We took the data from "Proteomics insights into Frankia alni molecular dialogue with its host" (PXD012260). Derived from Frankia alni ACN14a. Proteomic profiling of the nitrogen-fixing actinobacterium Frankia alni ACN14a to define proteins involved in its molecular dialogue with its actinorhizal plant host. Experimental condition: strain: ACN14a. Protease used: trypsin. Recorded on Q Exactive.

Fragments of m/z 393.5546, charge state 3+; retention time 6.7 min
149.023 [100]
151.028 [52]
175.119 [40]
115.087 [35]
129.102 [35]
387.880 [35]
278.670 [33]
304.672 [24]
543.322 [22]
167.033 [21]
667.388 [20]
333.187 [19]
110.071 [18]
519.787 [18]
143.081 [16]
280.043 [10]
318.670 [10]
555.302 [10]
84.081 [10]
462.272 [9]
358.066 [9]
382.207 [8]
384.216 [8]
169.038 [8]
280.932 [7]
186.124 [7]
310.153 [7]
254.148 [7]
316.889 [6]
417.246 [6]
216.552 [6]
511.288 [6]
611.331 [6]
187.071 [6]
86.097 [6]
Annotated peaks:
ion	m/z
y1 +R	175.119
y3 +SA	333.187
y5 +PI	543.322
b4 2+	254.148
b5 2+ +E	318.670
b5-NH3 2+	310.153
precursor-NH3 3+	387.880
immonium L/I	86.097
immonium H	110.071
Plausible peptides: {"HRGREPISAR": 0.90}
Chemical formula: C48H83N21O14; Theoretical neutral mass: 1177.6428 Da; Bonds covered: 4 of 9; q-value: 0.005; Source protein: Ribose-phosphate pyrophosphokinase (prs, Q0RCC1); Residues: 108-117; Taxon: Frankia alni; Residues whose order the peaks leave open: H1-R4, P6-I7, S8-A9